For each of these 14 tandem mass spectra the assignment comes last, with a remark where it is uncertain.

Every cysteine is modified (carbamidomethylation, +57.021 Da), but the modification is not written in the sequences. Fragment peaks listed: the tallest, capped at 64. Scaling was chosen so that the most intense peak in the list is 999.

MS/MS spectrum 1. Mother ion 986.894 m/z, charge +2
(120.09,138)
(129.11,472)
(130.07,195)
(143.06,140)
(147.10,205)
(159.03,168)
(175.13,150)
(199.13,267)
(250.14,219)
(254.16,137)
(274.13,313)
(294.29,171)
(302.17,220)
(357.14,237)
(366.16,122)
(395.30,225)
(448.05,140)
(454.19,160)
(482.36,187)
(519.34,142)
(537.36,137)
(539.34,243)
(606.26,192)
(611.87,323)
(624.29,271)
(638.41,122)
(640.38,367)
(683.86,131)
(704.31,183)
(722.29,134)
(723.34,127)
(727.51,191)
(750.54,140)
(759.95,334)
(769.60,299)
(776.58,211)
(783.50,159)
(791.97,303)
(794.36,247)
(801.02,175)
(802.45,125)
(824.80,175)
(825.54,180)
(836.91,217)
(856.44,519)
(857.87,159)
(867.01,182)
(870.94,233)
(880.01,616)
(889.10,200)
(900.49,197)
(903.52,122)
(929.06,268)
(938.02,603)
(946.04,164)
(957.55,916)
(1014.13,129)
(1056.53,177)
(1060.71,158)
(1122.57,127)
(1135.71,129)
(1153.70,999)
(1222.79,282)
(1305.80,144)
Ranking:
#1 SAES[Phospho]PTS[Phospho]PVTSETGSTFK - 95%
Fragment matches:
120.09 → Imm-F
129.11 → y1-H2O+
147.10 → y1+
159.03 → b2+
294.29 → y2+
357.14 → b4-H3PO4+
395.30 → y3+
454.19 → b5-H3PO4+
482.36 → y4+
539.34 → y5+
611.87 → y12-H3PO4++
640.38 → y6+
722.29 → b7-H3PO4+
759.95 → y14++
856.44 → y8+
938.02 → precursor-H3PO4++
957.55 → y9+
1056.53 → y10+
1153.70 → y11+

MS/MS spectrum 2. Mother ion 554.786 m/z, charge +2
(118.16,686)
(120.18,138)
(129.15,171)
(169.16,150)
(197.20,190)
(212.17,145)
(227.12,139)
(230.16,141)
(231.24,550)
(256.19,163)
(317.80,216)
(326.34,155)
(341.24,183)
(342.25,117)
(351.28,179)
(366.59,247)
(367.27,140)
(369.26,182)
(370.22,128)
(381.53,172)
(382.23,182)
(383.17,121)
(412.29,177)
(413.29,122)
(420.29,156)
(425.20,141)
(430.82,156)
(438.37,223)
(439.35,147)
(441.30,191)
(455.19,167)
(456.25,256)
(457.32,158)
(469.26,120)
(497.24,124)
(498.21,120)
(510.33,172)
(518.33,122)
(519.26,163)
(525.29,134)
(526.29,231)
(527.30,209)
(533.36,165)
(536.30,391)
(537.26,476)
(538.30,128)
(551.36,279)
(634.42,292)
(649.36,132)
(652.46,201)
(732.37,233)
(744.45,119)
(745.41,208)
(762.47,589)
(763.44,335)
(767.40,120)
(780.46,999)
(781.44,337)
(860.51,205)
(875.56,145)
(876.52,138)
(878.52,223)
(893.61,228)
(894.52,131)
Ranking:
#1 GPTIS[Phospho]LTQIV - 95%
Fragment matches:
118.16 → y1+
231.24 → y2+
256.19 → b3+
341.24 → a4+ or y3-H2O+
351.28 → b4-H2O+
369.26 → b4+
438.37 → b5-H3PO4+
518.33 → b5-H2O+
536.30 → b5+
551.36 → b6-H3PO4+
649.36 → b6+
652.46 → b7-H3PO4+
732.37 → b7-H2O+
780.46 → b8-H3PO4+
781.44 → b8-H3PO4+ iso1
860.51 → b8-H2O+
878.52 → b8+
893.61 → b9-H3PO4+
894.52 → b9-H3PO4+ iso1

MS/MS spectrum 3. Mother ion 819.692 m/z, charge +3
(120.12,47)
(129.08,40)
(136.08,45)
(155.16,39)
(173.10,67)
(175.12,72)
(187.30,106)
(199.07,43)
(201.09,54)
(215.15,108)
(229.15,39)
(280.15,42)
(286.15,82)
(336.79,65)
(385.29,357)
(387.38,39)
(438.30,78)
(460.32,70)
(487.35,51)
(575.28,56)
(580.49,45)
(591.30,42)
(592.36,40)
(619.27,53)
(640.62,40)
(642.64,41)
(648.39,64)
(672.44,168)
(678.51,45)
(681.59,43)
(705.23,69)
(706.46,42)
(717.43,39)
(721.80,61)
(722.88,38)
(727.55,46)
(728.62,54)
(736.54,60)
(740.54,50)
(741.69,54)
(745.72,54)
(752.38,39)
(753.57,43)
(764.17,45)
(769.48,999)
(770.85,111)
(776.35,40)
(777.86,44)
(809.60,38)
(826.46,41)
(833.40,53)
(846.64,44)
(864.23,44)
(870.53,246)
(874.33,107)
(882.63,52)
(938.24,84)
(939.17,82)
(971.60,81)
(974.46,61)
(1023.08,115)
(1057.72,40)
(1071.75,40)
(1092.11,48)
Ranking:
#1 DVATS[Phospho]PIS[Phospho]PTENNTTPPDALTR - 50%
#2 DVATS[Phospho]PISPT[Phospho]ENNTTPPDALTR - 25%
#3 DVATS[Phospho]PISPTENNT[Phospho]TPPDALTR - 10%
#4 anything else - 15%
The doubt is over which residue is modified.
Fragment matches for the leading candidate:
175.12 → y1+
215.15 → b2+
286.15 → b3+
385.29 → y7++
387.38 → b4+
460.32 → y4+
575.28 → y5+
672.44 → y6+
769.48 → y7+
833.40 → b8-H3PO4+
870.53 → y8+
971.60 → y9+

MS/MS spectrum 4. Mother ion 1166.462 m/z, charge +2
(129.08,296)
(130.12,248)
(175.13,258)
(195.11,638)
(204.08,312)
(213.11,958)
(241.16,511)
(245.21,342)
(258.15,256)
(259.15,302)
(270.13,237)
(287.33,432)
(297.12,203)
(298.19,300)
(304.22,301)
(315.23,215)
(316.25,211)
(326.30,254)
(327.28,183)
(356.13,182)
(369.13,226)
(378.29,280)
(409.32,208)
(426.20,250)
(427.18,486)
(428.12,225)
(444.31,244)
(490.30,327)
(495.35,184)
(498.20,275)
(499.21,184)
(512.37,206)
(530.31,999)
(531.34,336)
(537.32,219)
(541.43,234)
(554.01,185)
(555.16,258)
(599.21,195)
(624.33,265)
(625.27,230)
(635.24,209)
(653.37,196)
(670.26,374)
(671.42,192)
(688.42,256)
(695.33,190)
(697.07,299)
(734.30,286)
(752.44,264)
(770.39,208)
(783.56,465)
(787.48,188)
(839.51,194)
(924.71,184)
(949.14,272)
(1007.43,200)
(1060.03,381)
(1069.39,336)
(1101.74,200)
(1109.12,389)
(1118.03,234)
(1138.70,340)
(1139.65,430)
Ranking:
#1 QWEAGSAGAAS[Phospho]PEELAS[Phospho]PEER - 98%
Fragment matches:
175.13 → y1+
287.33 → a2+
297.12 → b2-H2O+
298.19 → b2-NH3+
304.22 → y2+
315.23 → b2+
426.20 → b3-H2O+
427.18 → b3-NH3+
444.31 → b3+
498.20 → b4-NH3+
512.37 → y4-H2O+
530.31 → y4+
531.34 → y4+ iso1
555.16 → b5-NH3+
599.21 → y5-H3PO4+
670.26 → y6-H3PO4+
671.42 → y6-H3PO4+ iso1
697.07 → y5+
770.39 → b8-NH3+
783.56 → y7-H3PO4+
787.48 → b8+
1138.70 → y10-H3PO4+
1139.65 → y9+

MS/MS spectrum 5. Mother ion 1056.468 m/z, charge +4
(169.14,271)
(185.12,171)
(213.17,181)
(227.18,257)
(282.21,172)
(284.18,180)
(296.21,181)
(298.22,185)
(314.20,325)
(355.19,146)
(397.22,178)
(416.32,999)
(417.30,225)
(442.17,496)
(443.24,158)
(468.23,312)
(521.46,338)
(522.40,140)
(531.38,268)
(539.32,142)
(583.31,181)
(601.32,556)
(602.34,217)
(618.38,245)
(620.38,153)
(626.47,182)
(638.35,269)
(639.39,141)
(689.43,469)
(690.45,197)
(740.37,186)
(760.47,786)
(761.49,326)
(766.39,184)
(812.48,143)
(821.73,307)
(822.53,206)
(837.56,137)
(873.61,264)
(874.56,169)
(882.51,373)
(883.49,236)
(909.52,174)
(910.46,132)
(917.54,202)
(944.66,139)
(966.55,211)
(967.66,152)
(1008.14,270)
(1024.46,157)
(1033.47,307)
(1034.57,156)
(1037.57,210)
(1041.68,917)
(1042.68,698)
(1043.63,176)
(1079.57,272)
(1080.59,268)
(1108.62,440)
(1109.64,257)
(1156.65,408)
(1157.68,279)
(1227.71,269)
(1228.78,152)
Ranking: no reliable match

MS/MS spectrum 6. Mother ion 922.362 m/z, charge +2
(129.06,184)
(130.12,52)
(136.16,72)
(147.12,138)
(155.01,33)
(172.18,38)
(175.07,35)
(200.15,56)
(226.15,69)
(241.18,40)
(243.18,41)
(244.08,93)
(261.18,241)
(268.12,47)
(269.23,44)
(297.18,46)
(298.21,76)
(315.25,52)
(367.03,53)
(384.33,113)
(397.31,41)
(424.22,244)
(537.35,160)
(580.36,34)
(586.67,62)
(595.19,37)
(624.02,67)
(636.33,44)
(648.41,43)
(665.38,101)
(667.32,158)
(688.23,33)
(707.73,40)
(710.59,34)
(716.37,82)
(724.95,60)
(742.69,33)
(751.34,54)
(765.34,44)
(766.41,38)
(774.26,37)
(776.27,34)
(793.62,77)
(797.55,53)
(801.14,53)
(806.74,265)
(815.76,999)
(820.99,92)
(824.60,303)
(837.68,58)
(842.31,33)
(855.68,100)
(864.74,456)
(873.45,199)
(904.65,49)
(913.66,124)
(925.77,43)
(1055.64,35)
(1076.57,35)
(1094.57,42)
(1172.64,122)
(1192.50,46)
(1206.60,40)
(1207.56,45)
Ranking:
#1 QADS[Phospho]GS[Phospho]SEEKQLYNK - 50%
#2 QADS[Phospho]GSS[Phospho]EEKQLYNK - 45%
The doubt is over which residue is modified.
Fragment matches for the leading candidate:
129.06 → y1-H2O+
136.16 → Imm-Y
147.12 → y1+
172.18 → a2+
200.15 → b2+
243.18 → y2-H2O+
244.08 → y2-NH3+
261.18 → y2+
297.18 → b3-H2O+
298.21 → b3-NH3+
315.25 → b3+
424.22 → y3+
537.35 → y4+
648.41 → y5-NH3+
665.38 → y5+
688.23 → b6-H2O+
716.37 → y12-H3PO4++
776.27 → b7-NH3+
793.62 → y6+
873.45 → precursor-H3PO4++
913.66 → precursor-H2O++
1207.56 → y10-H3PO4+

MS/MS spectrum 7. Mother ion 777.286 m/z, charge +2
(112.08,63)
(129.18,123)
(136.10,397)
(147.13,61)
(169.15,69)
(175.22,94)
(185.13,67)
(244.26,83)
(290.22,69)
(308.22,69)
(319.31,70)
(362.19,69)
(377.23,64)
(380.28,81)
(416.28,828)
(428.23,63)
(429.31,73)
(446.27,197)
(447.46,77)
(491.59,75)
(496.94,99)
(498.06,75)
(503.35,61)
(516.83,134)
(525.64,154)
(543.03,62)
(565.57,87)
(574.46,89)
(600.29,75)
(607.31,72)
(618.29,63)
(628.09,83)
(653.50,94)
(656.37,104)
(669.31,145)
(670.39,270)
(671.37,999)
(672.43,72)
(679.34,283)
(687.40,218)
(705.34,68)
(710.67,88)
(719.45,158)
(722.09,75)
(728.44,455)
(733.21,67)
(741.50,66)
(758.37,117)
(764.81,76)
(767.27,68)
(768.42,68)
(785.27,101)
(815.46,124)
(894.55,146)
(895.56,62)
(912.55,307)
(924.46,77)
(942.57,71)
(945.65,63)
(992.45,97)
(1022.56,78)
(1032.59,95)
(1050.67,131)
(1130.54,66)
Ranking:
#1 SGYS[Phospho]S[Phospho]PGSPGTPGSR - 85%
#2 anything else - 15%
Fragment matches:
136.10 → Imm-Y
175.22 → y1+
244.26 → y2-H2O+
290.22 → b3-H2O+
308.22 → b3+
319.31 → y3+
377.23 → b4-H3PO4+
416.28 → y4+
574.46 → y6+
656.37 → y13-H3PO4++
671.37 → y7+
672.43 → y7+ iso1
705.34 → y13++
728.44 → precursor-H3PO4++
758.37 → y8+
785.27 → b8-H3PO4+
815.46 → y9+
894.55 → y10-H2O+
912.55 → y10+

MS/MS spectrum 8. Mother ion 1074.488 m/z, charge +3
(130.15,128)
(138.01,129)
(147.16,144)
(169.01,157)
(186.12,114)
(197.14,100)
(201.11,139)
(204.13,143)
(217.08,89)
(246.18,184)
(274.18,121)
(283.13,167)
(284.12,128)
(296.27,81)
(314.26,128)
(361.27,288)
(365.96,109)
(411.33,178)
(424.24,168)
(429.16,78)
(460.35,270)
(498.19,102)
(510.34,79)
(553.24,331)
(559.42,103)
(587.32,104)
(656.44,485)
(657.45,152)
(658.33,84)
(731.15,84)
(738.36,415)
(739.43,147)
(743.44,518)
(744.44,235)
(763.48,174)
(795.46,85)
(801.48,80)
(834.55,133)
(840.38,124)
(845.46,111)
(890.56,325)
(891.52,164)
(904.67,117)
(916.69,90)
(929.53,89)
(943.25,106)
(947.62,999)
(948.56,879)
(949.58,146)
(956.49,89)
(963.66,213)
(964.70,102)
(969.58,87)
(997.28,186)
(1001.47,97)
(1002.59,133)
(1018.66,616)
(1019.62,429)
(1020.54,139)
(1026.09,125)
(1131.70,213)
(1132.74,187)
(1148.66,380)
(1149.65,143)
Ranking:
#1 NAPPGGDEPLAETESES[Phospho]EAELAGFSPVVDVK - 40%
#2 NAPPGGDEPLAETES[Phospho]ESEAELAGFSPVVDVK - 35%
#3 NAPPGGDEPLAET[Phospho]ESESEAELAGFSPVVDVK - 20%
The doubt is over which residue is modified.
Fragment matches for the leading candidate:
130.15 → y1-NH3+
147.16 → y1+
186.12 → b2+
246.18 → y2+
283.13 → b3+
361.27 → y3+
460.35 → y4+
559.42 → y5+
656.44 → y6+
657.45 → y6+ iso1
731.15 → y14++
738.36 → b8+
739.43 → b8+ iso1
743.44 → y7+
744.44 → y7+ iso1
890.56 → y8+
891.52 → y8+ iso1
929.53 → y9-H2O+
947.62 → y9+
1018.66 → y10+
1131.70 → y11+
1132.74 → y11+ iso1
1148.66 → b12+
1149.65 → b12+ iso1

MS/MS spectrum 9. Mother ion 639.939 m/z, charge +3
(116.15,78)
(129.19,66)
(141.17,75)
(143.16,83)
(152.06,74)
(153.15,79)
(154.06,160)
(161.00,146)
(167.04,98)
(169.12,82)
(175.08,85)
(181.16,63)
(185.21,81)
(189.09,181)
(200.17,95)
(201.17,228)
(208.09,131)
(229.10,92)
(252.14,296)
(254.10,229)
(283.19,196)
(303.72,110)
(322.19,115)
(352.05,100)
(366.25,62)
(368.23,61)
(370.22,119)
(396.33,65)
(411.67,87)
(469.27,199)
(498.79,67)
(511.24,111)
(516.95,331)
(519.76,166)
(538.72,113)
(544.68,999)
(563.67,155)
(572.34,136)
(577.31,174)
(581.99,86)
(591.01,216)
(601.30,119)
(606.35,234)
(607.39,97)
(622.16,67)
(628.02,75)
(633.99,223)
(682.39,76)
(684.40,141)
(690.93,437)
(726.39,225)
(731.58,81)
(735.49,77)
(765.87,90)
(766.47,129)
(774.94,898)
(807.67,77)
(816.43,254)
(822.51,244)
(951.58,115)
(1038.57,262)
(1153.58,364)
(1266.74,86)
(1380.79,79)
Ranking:
#1 STT[Phospho]PANLDSESEHFFR - 95%
Fragment matches:
175.08 → y1+
189.09 → b2+
303.72 → y4++
322.19 → y2+
352.05 → b3-H2O+
368.23 → y5++
370.22 → b3+
411.67 → y6++
469.27 → y3+
516.95 → y13+++
519.76 → y8++
544.68 → y14-H3PO4+++
577.31 → y9++ or y14+++
606.35 → y4+
690.93 → y11++
726.39 → y12++
735.49 → y5+
765.87 → y13-H2O++
774.94 → y13++
816.43 → y14-H3PO4++
822.51 → y6+
951.58 → y7+
1038.57 → y8+
1153.58 → y9+
1266.74 → y10+
1380.79 → y11+

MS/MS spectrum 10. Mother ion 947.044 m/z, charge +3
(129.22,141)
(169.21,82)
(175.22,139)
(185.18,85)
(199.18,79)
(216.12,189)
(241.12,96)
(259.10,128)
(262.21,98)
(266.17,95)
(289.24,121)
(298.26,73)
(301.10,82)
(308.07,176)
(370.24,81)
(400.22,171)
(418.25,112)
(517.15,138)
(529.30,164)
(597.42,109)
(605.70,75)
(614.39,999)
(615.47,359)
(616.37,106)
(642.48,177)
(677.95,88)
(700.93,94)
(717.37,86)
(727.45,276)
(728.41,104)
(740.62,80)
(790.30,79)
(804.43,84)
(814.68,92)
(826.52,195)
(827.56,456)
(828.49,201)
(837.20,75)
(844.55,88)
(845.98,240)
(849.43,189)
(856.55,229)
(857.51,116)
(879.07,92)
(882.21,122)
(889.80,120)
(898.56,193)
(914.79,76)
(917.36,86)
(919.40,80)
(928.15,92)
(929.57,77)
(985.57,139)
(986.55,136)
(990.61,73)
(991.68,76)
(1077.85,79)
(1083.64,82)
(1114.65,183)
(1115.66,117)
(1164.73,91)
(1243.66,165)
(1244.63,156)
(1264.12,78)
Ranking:
#1 SQTTTERDS[Phospho]DT[Phospho]DVEEEELPVENR - 70%
#2 SQTT[Phospho]TERDS[Phospho]DTDVEEEELPVENR - 5%
#3 SQTTT[Phospho]ERDS[Phospho]DTDVEEEELPVENR - 5%
#4 SQTT[Phospho]TERDSDT[Phospho]DVEEEELPVENR - 5%
#5 anything else - 15%
The doubt is over which residue is modified.
Fragment matches for the leading candidate:
175.22 → y1+
199.18 → b2-NH3+
216.12 → b2+
289.24 → y2+
400.22 → b4-H2O+ or y3-H2O+
418.25 → y3+ or b4+
614.39 → y5+
615.47 → y5+ iso1
727.45 → y6+
728.41 → y6+ iso1
804.43 → b7+
856.55 → y7+
857.51 → y7+ iso1
879.07 → b15-H3PO4++
914.79 → precursor-H3PO4+++
928.15 → b15++
985.57 → y8+
1114.65 → y9+
1115.66 → y9+ iso1
1243.66 → y10+
1244.63 → y10+ iso1

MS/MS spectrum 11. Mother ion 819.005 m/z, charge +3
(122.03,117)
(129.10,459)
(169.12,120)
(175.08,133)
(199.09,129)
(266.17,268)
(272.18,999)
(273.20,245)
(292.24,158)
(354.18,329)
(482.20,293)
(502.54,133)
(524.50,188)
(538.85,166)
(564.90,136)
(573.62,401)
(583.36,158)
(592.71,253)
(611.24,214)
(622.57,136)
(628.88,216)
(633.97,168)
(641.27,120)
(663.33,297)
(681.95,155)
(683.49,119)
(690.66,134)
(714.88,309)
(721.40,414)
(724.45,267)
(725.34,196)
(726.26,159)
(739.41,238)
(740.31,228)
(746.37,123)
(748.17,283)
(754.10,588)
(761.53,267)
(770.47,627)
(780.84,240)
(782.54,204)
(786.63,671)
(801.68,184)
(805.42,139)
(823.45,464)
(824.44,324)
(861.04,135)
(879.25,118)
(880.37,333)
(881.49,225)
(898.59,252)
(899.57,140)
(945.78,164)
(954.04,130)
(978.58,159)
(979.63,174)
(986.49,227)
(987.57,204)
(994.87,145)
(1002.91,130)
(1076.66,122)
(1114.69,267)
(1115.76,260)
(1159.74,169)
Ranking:
#1 TDHGAEIVYKS[Phospho]PVVSGDT[Phospho]S[Phospho]PR - 50%
#2 TDHGAEIVYKS[Phospho]PVVS[Phospho]GDTS[Phospho]PR - 45%
The doubt is over which residue is modified.
Fragment matches for the leading candidate:
175.08 → y1+
199.09 → b2-H2O+
272.18 → y2+
354.18 → b3+
482.20 → b5+
611.24 → b6+
641.27 → b11++ or b12-H3PO4++
690.66 → b13-H3PO4++
724.45 → b7+
739.41 → b13++
786.63 → precursor-H3PO4+++
805.42 → b8-H2O+
823.45 → b8+
861.04 → b16++
879.25 → y7+
880.37 → y8-H3PO4+
881.49 → y8-H3PO4+ iso1
986.49 → b9+
1114.69 → b10+

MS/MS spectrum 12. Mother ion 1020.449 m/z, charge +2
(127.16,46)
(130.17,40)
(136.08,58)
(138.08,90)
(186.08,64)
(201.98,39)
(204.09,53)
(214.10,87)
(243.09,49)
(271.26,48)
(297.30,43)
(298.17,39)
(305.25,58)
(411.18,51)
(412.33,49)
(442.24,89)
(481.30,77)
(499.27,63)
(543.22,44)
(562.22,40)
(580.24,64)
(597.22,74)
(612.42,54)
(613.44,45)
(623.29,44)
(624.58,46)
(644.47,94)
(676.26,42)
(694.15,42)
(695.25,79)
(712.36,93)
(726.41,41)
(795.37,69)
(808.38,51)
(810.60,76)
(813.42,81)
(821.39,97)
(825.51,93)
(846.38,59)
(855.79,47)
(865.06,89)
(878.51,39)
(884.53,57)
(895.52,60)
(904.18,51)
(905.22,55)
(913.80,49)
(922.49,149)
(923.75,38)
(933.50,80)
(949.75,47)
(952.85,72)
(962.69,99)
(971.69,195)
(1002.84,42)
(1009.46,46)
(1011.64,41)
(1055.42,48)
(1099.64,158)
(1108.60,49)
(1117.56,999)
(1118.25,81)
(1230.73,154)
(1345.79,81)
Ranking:
#1 VNSNS[Phospho]LDLPSSSDTTHASK - 85%
#2 VNS[Phospho]NSLDLPSSSDTTHASK - 10%
The doubt is over which residue is modified.
Fragment matches for the leading candidate:
130.17 → y1-NH3+
186.08 → a2+
214.10 → b2+
305.25 → y3+
442.24 → y4+
543.22 → y5+
597.22 → b6-H3PO4+
644.47 → y6+
695.25 → b6+
712.36 → b7-H3PO4+
813.42 → y15++
821.39 → y16-H3PO4++
825.51 → b8-H3PO4+
846.38 → y8+
865.06 → y17-H3PO4++
895.52 → a8+
922.49 → b9-H3PO4+
933.50 → y9+
971.69 → precursor-H3PO4++
1009.46 → b10-H3PO4+
1011.64 → precursor-H2O++
1099.64 → y11-H2O+
1117.56 → y11+
1230.73 → y12+
1345.79 → y13+

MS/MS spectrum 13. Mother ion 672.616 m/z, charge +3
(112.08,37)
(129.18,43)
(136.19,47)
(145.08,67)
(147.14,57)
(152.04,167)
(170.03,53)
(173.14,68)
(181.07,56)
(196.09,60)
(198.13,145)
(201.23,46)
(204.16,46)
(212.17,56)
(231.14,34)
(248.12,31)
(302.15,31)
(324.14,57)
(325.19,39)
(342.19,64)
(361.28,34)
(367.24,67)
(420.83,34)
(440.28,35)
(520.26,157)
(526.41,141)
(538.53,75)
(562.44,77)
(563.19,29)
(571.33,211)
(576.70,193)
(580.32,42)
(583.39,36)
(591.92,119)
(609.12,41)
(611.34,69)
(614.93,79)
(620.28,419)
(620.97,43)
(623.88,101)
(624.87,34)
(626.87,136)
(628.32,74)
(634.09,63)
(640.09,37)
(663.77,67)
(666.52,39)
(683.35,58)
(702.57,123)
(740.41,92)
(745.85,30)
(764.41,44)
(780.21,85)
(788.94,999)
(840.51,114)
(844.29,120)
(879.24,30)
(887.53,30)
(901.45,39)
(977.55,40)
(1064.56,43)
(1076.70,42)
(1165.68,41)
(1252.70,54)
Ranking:
#1 GSS[Phospho]QPNLSTSHSEQEYGK - 95%
#2 GS[Phospho]SQPNLSTSHSEQEYGK - 5%
The doubt is over which residue is modified.
Fragment matches for the leading candidate:
129.18 → y1-H2O+
136.19 → Imm-Y
145.08 → b2+
147.14 → y1+
204.16 → y2+
342.19 → b4-H3PO4+
367.24 → y3+
420.83 → y7++
440.28 → b4+
520.26 → b10++ or b5-NH3+
526.41 → y14+++
626.87 → y11++
683.35 → y12++
740.41 → y13++
764.41 → b7+
780.21 → y14-H2O++ or y14-NH3++
788.94 → y14++
840.51 → y7+
844.29 → y15-H2O++ or y15-NH3++
887.53 → y16-H3PO4++
977.55 → y8+
1064.56 → y9+
1252.70 → y11+

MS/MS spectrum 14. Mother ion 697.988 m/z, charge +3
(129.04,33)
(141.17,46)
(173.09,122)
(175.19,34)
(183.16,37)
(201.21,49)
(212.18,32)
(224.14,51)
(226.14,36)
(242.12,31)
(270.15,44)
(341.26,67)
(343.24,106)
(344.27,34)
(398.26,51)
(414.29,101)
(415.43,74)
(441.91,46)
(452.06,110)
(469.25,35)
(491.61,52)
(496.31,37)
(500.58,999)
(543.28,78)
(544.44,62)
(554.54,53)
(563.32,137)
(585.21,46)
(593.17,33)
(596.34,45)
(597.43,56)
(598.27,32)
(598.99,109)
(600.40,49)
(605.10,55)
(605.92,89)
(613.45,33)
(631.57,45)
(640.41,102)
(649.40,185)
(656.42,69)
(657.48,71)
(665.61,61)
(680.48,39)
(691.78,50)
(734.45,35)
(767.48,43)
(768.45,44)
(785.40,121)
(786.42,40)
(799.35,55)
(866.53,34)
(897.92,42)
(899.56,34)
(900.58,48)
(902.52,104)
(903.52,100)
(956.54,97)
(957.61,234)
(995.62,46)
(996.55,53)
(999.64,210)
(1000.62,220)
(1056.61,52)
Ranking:
#1 SLS[Phospho]QSQGDPLPPAHTGTYR - 65%
#2 SLSQS[Phospho]QGDPLPPAHTGTYR - 15%
#3 S[Phospho]LSQSQGDPLPPAHTGTYR - 15%
The doubt is over which residue is modified.
Fragment matches for the leading candidate:
173.09 → a2+
175.19 → y1+
201.21 → b2+
270.15 → b3-H3PO4+
398.26 → b4-H3PO4+
441.91 → b9-H3PO4++
452.06 → y8++
500.58 → y9++
597.43 → y5+
598.99 → y17-H3PO4+++
613.45 → b6-H3PO4+
734.45 → y6+
768.45 → b7+
785.40 → b8-H3PO4+
786.42 → b8-H3PO4+ iso1
902.52 → y8+
995.62 → b10-H3PO4+
999.64 → y9+

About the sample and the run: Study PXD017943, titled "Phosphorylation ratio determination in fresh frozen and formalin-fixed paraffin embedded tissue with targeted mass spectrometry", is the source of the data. Taxonomy: Homo sapiens. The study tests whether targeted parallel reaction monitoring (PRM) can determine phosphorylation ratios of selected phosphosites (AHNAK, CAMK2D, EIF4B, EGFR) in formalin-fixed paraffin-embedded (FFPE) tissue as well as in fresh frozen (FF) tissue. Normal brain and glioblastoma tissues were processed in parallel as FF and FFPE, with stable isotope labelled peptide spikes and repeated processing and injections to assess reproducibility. Measured on Orbitrap Fusion Lumos. Fragment masses are of low resolution, good to about 0.5 m/z.